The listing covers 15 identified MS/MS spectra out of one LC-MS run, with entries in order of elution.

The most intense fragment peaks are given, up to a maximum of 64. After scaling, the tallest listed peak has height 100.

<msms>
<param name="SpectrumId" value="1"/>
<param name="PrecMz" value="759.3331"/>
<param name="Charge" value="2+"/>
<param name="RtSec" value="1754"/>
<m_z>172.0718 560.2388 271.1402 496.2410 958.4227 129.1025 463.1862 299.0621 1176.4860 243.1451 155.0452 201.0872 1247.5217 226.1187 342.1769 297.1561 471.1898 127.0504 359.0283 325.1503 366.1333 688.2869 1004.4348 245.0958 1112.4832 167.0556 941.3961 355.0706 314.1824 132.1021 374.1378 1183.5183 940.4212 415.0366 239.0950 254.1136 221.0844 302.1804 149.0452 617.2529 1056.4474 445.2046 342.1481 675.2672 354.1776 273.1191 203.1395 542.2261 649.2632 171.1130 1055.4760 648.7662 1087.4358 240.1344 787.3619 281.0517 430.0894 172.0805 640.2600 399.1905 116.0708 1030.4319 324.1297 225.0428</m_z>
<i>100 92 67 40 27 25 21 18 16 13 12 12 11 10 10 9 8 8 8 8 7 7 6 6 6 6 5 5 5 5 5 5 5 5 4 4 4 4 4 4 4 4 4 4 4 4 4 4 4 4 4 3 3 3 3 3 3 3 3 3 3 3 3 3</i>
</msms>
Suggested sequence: GNVAGDSKNDPPM[+15.9949]EA
ID confidence: 0.99
Cleavages seen: 8 of 14
Fragment matches:
m/z 155.05: b2-NH3
m/z 171.11: int VA
m/z 172.07: b2
m/z 201.09: y2-H2O
m/z 243.15: a3
m/z 245.10: int PM[+15.9949]
m/z 254.11: b3-NH3
m/z 271.14: b3
m/z 314.18: a4
m/z 325.15: b4-NH3
m/z 342.15: int PPM[+15.9949]
m/z 342.18: b4
m/z 366.13: y3
m/z 374.14: int PM[+15.9949]E
m/z 399.19: y4-CH4SO
m/z 445.20: int DSKN
m/z 463.19: y4
m/z 471.19: int PPM[+15.9949]E
m/z 496.24: y5-CH4SO
m/z 542.23: y5-H2O
m/z 560.24: y5
m/z 675.27: y6
m/z 940.42: b10-H2O
m/z 941.40: b10-NH3
m/z 958.42: b10
m/z 1004.43: y9
m/z 1055.48: b11
m/z 1112.48: y11-CH4SO
m/z 1176.49: y11
m/z 1183.52: y12-CH4SO
m/z 1247.52: y12

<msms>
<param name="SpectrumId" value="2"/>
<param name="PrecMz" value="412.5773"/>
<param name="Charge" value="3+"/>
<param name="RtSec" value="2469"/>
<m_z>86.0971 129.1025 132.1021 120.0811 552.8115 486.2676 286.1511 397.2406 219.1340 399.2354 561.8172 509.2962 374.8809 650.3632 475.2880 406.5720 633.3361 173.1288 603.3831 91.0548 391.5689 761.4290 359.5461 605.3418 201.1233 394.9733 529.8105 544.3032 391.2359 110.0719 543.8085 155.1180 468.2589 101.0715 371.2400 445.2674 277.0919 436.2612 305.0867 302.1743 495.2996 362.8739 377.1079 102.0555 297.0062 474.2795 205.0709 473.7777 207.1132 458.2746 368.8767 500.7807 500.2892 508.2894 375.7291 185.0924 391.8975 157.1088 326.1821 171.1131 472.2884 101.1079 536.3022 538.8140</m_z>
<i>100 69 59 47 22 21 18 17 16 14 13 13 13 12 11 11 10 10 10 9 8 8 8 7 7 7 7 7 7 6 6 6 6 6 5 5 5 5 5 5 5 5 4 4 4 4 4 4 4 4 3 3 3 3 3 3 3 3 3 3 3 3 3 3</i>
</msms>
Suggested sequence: RELSFKKGASL
ID confidence: 0.99
Cleavages seen: 9 of 10
Fragment matches:
m/z 86.10: imm(L/I)
m/z 101.11: imm(K)
m/z 102.06: imm(E)
m/z 120.08: imm(F)
m/z 132.10: y1
m/z 201.12: y2-H2O
m/z 219.13: y2
m/z 286.15: b2
m/z 371.24: a3
m/z 375.73: y7++
m/z 399.24: b3
m/z 406.57: p-H2O+++
m/z 436.26: b7-H2O++
m/z 445.27: b7++
m/z 458.27: a4
m/z 468.26: b4-H2O
m/z 473.78: b8++
m/z 474.28: b8++ iso1
m/z 475.29: y5
m/z 486.27: b4
m/z 500.29: b9-H2O++
m/z 500.78: b9-NH3++
m/z 509.30: b9++
m/z 543.81: b10-H2O++
m/z 544.30: b10-NH3++
m/z 552.81: b10++
m/z 603.38: y6
m/z 605.34: a5
m/z 633.34: b5
m/z 761.43: b6

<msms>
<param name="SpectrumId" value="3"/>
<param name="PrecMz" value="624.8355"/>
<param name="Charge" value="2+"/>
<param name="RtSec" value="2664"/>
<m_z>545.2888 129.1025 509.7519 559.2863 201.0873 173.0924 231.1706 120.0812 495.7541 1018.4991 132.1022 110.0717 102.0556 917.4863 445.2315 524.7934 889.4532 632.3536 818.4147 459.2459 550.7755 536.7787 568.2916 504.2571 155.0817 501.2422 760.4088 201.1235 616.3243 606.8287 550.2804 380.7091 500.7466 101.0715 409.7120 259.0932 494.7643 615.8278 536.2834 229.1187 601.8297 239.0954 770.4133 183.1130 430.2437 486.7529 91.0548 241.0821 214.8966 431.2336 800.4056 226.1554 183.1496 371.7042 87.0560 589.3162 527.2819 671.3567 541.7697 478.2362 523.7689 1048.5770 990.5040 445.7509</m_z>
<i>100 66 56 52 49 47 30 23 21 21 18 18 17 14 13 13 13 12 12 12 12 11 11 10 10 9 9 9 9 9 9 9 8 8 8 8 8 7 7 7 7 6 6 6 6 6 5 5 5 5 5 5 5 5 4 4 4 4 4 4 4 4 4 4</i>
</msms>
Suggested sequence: AEFRKQEEVL
ID confidence: 0.99
Cleavages seen: 8 of 9
Fragment matches:
m/z 101.07: imm(Q)
m/z 102.06: imm(E)
m/z 120.08: imm(F)
m/z 132.10: y1
m/z 173.09: a2
m/z 201.09: b2
m/z 201.12: int EV-CO
m/z 229.12: int EV
m/z 231.17: y2
m/z 241.08: int EE-H2O
m/z 259.09: int EE
m/z 371.70: b6-H2O++
m/z 380.71: b6++
m/z 445.23: b7++
m/z 500.75: b8-H2O++
m/z 501.24: b8-NH3++
m/z 504.26: b4
m/z 509.75: b8++
m/z 524.79: y8++
m/z 550.28: b9-H2O++
m/z 550.78: b9-NH3++
m/z 559.29: b9++
m/z 589.32: y9++
m/z 615.83: p-H2O++
m/z 616.32: p-NH3++
m/z 632.35: b5
m/z 760.41: b6
m/z 889.45: b7
m/z 990.50: a8
m/z 1018.50: b8
m/z 1048.58: y8

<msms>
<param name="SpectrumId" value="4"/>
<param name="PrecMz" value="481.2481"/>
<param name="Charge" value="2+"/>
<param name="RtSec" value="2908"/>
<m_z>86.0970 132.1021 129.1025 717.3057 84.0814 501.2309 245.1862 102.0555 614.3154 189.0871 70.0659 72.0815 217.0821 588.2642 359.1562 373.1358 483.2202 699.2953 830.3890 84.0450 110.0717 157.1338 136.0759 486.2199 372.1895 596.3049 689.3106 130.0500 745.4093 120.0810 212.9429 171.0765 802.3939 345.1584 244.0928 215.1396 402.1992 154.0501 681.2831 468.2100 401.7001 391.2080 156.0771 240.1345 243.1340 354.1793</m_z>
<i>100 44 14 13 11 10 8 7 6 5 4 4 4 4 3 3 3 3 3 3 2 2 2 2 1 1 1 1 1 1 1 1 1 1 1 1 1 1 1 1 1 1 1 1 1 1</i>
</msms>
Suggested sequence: SEKGGEELL
ID confidence: 0.85
Alternatives: ESKNEEIL - 0.05
Another sequence also explains some of the peaks.
Cleavages seen: 5 of 8
Fragment matches, assuming the first:
m/z 84.05: imm(E-H2O)
m/z 84.08: imm(K-NH3)
m/z 86.10: imm(L/I)
m/z 102.06: imm(E)
m/z 132.10: y1
m/z 189.09: a2
m/z 215.14: int EL-CO
m/z 217.08: b2
m/z 243.13: int EL
m/z 244.09: int GGE
m/z 245.19: y2
m/z 359.16: b7++
m/z 372.19: int EKGG
m/z 373.14: int GGEE
m/z 402.20: b4
m/z 588.26: b6
m/z 689.31: a7
m/z 699.30: b7-H2O
m/z 717.31: b7
m/z 745.41: y7
m/z 802.39: a8
m/z 830.39: b8

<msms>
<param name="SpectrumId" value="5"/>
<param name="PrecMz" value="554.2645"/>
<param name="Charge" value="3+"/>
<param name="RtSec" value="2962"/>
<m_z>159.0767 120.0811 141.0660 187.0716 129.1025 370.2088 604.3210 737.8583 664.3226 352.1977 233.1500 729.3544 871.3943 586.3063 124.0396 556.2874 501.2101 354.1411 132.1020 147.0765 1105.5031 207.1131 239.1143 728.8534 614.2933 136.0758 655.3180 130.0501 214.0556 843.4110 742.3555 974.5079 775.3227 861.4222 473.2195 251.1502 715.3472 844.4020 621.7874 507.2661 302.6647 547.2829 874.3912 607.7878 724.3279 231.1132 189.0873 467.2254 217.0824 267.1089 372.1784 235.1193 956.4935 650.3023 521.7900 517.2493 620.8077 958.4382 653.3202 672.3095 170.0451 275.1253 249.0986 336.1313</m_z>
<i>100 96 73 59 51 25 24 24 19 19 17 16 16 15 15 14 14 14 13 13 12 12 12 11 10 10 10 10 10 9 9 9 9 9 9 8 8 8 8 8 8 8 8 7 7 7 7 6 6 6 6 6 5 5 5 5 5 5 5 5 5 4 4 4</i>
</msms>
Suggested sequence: GEFSEHLQEPHHTL
ID confidence: 0.99
Cleavages seen: 11 of 13
Fragment matches:
m/z 120.08: imm(F)
m/z 132.10: y1
m/z 159.08: a2
m/z 187.07: b2
m/z 189.09: int SE-CO
m/z 217.08: int SE
m/z 233.15: y2
m/z 235.12: int PH
m/z 239.11: int HT
m/z 249.10: int EH-H2O
m/z 251.15: int HL
m/z 267.11: int EH
m/z 275.13: int HH
m/z 302.66: y5++
m/z 336.13: int SEH-H2O
m/z 352.20: y3-H2O
m/z 354.14: int SEH
m/z 370.21: y3
m/z 372.18: int PHH
m/z 467.23: int SEHL
m/z 501.21: int FSEH
m/z 507.27: y4
m/z 547.28: y9-H2O++
m/z 556.29: y9++
m/z 586.31: y5-H2O
m/z 604.32: y5
m/z 620.81: y10++
m/z 655.32: y11-H2O++
m/z 664.32: y11++
m/z 715.35: y6-H2O
m/z 728.85: y12-H2O++
m/z 729.35: y12-H2O++ iso1
m/z 737.86: y12++
m/z 843.41: y7-H2O
m/z 844.40: y7-NH3
m/z 861.42: y7
m/z 956.49: y8-H2O
m/z 974.51: y8

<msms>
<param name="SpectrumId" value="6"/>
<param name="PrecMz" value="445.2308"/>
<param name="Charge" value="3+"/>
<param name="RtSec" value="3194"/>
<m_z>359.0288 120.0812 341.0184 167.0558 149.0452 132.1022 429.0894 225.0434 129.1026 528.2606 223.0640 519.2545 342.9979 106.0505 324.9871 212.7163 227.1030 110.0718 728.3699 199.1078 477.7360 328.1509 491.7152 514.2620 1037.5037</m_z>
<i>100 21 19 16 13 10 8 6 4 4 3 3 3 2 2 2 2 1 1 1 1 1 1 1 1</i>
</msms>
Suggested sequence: KEQRGEPETFL
ID confidence: 0.90
Cleavages seen: 4 of 10
Fragment matches:
m/z 120.08: imm(F)
m/z 132.10: y1
m/z 477.74: b8++
m/z 519.25: b9-H2O++
m/z 528.26: b9++
m/z 728.37: b6
m/z 1037.50: b9-H2O

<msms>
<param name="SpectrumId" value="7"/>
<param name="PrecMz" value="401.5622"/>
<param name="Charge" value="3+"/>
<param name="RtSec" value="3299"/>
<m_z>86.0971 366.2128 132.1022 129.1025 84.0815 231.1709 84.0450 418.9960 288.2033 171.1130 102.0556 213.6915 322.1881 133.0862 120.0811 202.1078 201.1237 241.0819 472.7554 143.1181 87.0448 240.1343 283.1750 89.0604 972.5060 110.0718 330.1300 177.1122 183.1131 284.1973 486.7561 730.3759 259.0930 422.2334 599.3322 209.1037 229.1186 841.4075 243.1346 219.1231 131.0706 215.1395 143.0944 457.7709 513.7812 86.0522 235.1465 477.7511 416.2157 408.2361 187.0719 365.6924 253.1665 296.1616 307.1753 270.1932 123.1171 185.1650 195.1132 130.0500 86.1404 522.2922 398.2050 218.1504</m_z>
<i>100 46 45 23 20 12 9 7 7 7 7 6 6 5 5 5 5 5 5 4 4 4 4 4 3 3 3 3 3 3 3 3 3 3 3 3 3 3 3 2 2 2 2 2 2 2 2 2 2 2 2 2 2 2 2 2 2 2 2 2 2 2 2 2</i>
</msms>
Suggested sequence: KEGTKADLEVL
ID confidence: 0.99
Cleavages seen: 5 of 10
Fragment matches:
m/z 84.05: imm(E-H2O)
m/z 84.08: imm(K-NH3)
m/z 86.10: imm(L/I)
m/z 102.06: imm(E)
m/z 132.10: y1
m/z 187.07: int EG
m/z 201.12: int DL-CO
m/z 215.14: int LE-CO
m/z 229.12: int DL
m/z 231.17: y2
m/z 240.13: b2-H2O
m/z 243.13: int LE
m/z 365.69: b7++
m/z 398.21: b4-H2O
m/z 416.22: b4
m/z 422.23: b8++
m/z 477.75: b9-H2O++
m/z 486.76: b9++
m/z 730.38: b7
m/z 972.51: b9

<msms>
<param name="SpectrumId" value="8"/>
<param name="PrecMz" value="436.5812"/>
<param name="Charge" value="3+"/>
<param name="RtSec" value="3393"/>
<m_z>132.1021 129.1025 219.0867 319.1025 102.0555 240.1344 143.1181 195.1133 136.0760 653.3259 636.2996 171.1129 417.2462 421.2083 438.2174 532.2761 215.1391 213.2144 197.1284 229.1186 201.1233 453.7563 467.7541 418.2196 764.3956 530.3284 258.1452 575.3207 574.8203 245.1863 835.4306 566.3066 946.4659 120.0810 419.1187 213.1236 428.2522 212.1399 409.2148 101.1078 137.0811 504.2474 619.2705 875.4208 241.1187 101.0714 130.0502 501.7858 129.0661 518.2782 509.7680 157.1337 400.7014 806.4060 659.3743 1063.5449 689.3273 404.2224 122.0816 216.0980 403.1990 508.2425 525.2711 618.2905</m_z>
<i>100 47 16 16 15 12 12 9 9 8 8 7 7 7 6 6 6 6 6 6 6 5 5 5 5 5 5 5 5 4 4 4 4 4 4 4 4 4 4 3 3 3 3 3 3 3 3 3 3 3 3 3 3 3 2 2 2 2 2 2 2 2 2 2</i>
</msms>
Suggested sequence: KEYSQKAVEIL
ID confidence: 0.99
Cleavages seen: 9 of 10
Fragment matches:
m/z 101.07: imm(Q)
m/z 101.11: a1
m/z 102.06: imm(E)
m/z 132.10: y1
m/z 136.08: imm(Y)
m/z 143.12: int AV-CO
m/z 171.11: int AV
m/z 201.12: int VE-CO
m/z 216.10: int SQ
m/z 229.12: int VE
m/z 240.13: b2-H2O
m/z 241.12: b2-NH3
m/z 245.19: y2
m/z 258.15: b2
m/z 403.20: b3-H2O
m/z 409.21: b7-H2O++
m/z 418.22: b7++
m/z 421.21: b3
m/z 428.25: int KAVE
m/z 467.75: b8++
m/z 508.24: b4
m/z 532.28: b9++
m/z 618.29: b5-H2O
m/z 619.27: b5-NH3
m/z 636.30: b5
m/z 764.40: b6
m/z 835.43: b7
m/z 1063.54: b9

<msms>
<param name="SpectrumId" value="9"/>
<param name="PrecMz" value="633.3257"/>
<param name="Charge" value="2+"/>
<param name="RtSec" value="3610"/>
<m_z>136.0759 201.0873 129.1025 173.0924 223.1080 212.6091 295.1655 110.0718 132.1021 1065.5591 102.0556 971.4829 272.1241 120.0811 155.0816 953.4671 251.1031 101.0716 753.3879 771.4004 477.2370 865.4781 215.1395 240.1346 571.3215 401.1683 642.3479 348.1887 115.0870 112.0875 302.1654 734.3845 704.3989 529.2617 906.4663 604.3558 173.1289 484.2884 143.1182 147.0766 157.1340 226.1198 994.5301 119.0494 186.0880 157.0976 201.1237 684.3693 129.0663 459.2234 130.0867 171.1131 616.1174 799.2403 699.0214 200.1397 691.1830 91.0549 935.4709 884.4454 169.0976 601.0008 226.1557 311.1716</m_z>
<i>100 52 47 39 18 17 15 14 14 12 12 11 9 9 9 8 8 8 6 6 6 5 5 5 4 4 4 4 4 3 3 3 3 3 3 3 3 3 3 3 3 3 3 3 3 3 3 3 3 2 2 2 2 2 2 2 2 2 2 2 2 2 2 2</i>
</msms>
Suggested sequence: AEAEKLGGQSYL
ID confidence: 0.99
Cleavages seen: 8 of 11
Fragment matches:
m/z 101.07: imm(Q)
m/z 102.06: imm(E)
m/z 132.10: y1
m/z 136.08: imm(Y)
m/z 143.12: int LG-CO
m/z 171.11: int LG
m/z 173.09: a2
m/z 186.09: int GQ
m/z 201.09: b2
m/z 223.11: int SY-CO
m/z 251.10: int SY
m/z 272.12: b3
m/z 295.17: y2
m/z 401.17: b4
m/z 477.24: b10-H2O++
m/z 529.26: b5
m/z 642.35: b6
m/z 865.48: y8
m/z 884.45: b9
m/z 953.47: b10-H2O
m/z 971.48: b10
m/z 994.53: y9
m/z 1065.56: y10

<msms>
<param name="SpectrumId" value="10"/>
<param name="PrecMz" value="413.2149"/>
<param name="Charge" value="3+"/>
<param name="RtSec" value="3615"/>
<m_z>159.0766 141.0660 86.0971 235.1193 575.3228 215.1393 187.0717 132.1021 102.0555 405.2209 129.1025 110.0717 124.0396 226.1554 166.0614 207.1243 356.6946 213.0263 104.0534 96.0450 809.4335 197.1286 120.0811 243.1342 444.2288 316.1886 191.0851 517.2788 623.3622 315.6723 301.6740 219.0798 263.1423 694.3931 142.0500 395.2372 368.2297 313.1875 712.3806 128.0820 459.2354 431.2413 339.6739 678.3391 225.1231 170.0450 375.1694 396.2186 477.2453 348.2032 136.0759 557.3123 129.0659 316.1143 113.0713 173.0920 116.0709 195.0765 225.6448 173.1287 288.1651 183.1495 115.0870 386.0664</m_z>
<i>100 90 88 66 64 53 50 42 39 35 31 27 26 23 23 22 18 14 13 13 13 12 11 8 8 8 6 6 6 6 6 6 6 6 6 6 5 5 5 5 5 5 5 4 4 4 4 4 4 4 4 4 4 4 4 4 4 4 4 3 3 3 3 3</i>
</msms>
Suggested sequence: GEELPHPKSML
ID confidence: 0.99
Cleavages seen: 7 of 10
Fragment matches:
m/z 86.10: imm(L/I)
m/z 102.06: imm(E)
m/z 104.05: imm(M)
m/z 110.07: imm(H)
m/z 132.10: y1
m/z 159.08: a2
m/z 187.07: b2
m/z 191.09: int SM-CO
m/z 207.12: int PH-CO
m/z 215.14: int EL-CO
m/z 219.08: int SM
m/z 225.12: int EL-H2O
m/z 226.16: int PK
m/z 235.12: int PH
m/z 243.13: int EL
m/z 263.14: y2
m/z 288.17: y5++
m/z 313.19: int PKS
m/z 316.11: b3
m/z 348.20: int LPH
m/z 356.69: y6++
m/z 396.22: y7-H2O++
m/z 405.22: y7++
m/z 444.23: int PKSM
m/z 477.25: int ELPH
m/z 517.28: y9-H2O++
m/z 557.31: y5-H2O
m/z 575.32: y5
m/z 678.34: int PHPKSM
m/z 712.38: y6
m/z 809.43: y7

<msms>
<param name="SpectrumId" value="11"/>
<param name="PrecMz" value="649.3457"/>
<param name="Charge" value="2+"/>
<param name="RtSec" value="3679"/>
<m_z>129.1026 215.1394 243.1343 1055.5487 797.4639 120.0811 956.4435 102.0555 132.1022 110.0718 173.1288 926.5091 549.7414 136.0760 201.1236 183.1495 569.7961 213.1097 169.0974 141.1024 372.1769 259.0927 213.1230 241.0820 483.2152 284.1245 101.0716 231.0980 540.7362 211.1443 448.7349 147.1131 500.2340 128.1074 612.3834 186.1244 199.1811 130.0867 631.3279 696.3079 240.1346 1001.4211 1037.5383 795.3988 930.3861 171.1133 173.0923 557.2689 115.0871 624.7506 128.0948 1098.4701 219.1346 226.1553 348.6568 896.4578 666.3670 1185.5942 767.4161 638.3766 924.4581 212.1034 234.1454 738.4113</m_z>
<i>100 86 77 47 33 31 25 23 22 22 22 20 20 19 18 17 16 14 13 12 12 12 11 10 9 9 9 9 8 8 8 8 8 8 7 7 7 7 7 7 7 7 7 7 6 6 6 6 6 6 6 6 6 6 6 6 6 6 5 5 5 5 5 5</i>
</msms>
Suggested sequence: LEEEGQRGGPIL
ID confidence: 0.99
Cleavages seen: 6 of 11
Fragment matches:
m/z 101.07: imm(Q)
m/z 102.06: imm(E)
m/z 132.10: y1
m/z 212.10: int GGP
m/z 215.14: a2
m/z 243.13: b2
m/z 372.18: b3
m/z 612.38: y6
m/z 797.46: y8
m/z 926.51: y9
m/z 956.44: b9
m/z 1037.54: y10-H2O
m/z 1055.55: y10

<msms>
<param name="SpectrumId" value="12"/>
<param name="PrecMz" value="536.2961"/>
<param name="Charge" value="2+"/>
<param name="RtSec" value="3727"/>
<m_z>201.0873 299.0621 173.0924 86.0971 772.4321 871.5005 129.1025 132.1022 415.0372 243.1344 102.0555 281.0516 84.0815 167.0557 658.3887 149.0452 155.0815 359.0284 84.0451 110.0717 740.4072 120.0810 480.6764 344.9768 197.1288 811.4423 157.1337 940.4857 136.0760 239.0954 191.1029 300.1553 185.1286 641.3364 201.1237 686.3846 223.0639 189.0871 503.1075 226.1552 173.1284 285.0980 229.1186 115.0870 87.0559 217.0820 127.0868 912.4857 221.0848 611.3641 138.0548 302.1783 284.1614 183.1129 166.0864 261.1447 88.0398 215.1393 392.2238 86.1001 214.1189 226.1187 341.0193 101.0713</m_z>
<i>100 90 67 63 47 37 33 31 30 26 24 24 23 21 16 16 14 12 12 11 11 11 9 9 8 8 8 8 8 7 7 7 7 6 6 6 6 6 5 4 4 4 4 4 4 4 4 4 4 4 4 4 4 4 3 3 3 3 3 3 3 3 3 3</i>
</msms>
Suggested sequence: AEVNGRLAEL
ID confidence: 0.99
Cleavages seen: 6 of 9
Fragment matches:
m/z 84.05: imm(E-H2O)
m/z 86.10: imm(L/I)
m/z 87.06: imm(N)
m/z 102.06: imm(E)
m/z 132.10: y1
m/z 157.13: int LA-CO
m/z 173.09: a2
m/z 185.13: int LA
m/z 201.09: b2
m/z 201.12: int EV-CO
m/z 214.12: int VN
m/z 229.12: int EV
m/z 243.13: y2-H2O
m/z 261.14: y2
m/z 300.16: b3
m/z 658.39: y6
m/z 740.41: b7
m/z 772.43: y7
m/z 811.44: b8
m/z 871.50: y8
m/z 912.49: a9
m/z 940.49: b9

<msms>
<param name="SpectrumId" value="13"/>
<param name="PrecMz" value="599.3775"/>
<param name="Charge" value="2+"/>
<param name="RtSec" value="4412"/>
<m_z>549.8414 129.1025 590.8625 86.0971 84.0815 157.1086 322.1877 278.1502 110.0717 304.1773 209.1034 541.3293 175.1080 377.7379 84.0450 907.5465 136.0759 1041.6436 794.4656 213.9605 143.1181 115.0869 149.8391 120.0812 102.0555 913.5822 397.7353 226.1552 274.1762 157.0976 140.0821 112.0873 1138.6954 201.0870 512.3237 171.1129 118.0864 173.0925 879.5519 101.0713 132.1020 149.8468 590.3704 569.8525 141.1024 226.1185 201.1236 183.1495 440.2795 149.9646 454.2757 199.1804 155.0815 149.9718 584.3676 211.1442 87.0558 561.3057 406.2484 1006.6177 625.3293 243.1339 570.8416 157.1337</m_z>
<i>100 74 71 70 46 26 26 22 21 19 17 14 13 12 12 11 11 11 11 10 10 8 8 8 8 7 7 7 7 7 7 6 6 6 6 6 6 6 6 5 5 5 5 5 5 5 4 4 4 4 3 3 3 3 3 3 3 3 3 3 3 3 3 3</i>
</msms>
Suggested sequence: RQISIRGIVGV
ID confidence: 0.99
Cleavages seen: 7 of 10
Fragment matches:
m/z 84.05: imm(Q-NH3)
m/z 86.10: imm(L/I)
m/z 101.07: imm(Q)
m/z 112.09: imm(R-NH3)
m/z 118.09: y1
m/z 157.10: y2-H2O
m/z 175.11: y2
m/z 274.18: y3
m/z 377.74: b6++
m/z 397.74: b7-NH3++
m/z 406.25: b7++
m/z 454.28: b8-NH3++
m/z 512.32: b9++
m/z 590.37: p-H2O++
m/z 590.86: p-NH3++
m/z 794.47: b7-NH3
m/z 907.55: b8-NH3
m/z 913.58: y9
m/z 1006.62: b9-NH3
m/z 1041.64: y10

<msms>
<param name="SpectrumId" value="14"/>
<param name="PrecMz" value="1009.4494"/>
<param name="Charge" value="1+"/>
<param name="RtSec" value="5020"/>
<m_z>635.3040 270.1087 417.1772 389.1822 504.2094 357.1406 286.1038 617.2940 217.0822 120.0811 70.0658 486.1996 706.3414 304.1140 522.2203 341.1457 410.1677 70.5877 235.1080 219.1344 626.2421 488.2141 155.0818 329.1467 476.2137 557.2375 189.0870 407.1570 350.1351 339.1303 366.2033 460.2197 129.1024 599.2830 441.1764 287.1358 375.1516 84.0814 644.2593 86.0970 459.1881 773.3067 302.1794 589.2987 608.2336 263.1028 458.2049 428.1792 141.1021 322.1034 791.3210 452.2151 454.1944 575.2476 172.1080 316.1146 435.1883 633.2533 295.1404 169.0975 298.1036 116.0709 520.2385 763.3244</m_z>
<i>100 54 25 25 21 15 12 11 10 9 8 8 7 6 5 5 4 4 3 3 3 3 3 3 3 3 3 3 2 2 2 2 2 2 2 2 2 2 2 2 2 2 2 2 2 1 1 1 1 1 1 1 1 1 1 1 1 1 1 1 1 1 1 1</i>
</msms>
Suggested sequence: SESAPGDFSL
ID confidence: 0.99
Cleavages seen: 5 of 9
Fragment matches:
m/z 70.07: imm(P)
m/z 86.10: imm(L/I)
m/z 120.08: imm(F)
m/z 141.10: int AP-CO
m/z 155.08: int PG
m/z 169.10: int AP
m/z 189.09: a2
m/z 217.08: b2
m/z 219.13: y2
m/z 235.11: int FS
m/z 263.10: int DF
m/z 270.11: int PGD
m/z 304.11: b3
m/z 341.15: int APGD
m/z 350.14: int DFS
m/z 366.20: y3
m/z 375.15: b4
m/z 407.16: int GDFS
m/z 417.18: int PGDF
m/z 454.19: b5-H2O
m/z 504.21: int PGDFS
m/z 520.24: y5-H2O
m/z 617.29: y6-H2O
m/z 626.24: b7-H2O
m/z 635.30: y6
m/z 644.26: b7
m/z 706.34: y7
m/z 763.32: a8
m/z 773.31: b8-H2O
m/z 791.32: b8

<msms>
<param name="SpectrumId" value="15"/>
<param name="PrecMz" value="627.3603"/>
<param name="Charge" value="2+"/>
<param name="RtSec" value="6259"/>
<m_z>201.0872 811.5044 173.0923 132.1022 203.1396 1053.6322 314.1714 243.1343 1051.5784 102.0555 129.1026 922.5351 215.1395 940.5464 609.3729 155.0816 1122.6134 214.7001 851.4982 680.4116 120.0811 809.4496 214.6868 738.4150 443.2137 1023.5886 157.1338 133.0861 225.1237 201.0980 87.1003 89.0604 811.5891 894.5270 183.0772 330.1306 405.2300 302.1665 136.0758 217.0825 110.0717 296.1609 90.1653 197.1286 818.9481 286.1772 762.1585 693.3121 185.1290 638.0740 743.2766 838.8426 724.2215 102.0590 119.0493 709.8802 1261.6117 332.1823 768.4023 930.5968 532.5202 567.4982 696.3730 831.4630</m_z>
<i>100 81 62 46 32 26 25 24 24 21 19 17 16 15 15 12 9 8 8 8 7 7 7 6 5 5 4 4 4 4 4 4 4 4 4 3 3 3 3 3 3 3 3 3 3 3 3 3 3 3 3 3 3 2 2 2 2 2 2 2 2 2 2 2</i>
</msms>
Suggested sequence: AELEPRLLEAL
ID confidence: 0.99
Cleavages seen: 8 of 10
Fragment matches:
m/z 102.06: imm(E)
m/z 132.10: y1
m/z 173.09: a2
m/z 183.08: b2-H2O
m/z 185.13: y2-H2O
m/z 201.09: b2
m/z 203.14: y2
m/z 215.14: int EL-CO
m/z 225.12: int EL-H2O
m/z 243.13: int EL
m/z 286.18: a3
m/z 296.16: b3-H2O
m/z 314.17: b3
m/z 332.18: y3
m/z 405.23: b7++
m/z 443.21: b4
m/z 609.37: int PRLLE
m/z 680.41: int PRLLEA
m/z 696.37: b6
m/z 809.45: b7
m/z 811.50: y7
m/z 922.54: b8
m/z 940.55: y8
m/z 1023.59: a9
m/z 1051.58: b9
m/z 1053.63: y9
m/z 1122.61: b10

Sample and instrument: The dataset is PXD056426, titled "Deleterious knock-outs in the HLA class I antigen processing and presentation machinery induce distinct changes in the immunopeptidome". The origin of the sample is Homo sapiens. Recorded for this sample: strain: HAP1; material: cultured cells; extract: HLA class I immunopeptides (W6/32 immunoprecipitation). The samples were not digested with a protease. The spectra come from Q Exactive HF, and fragmentation was by HCD.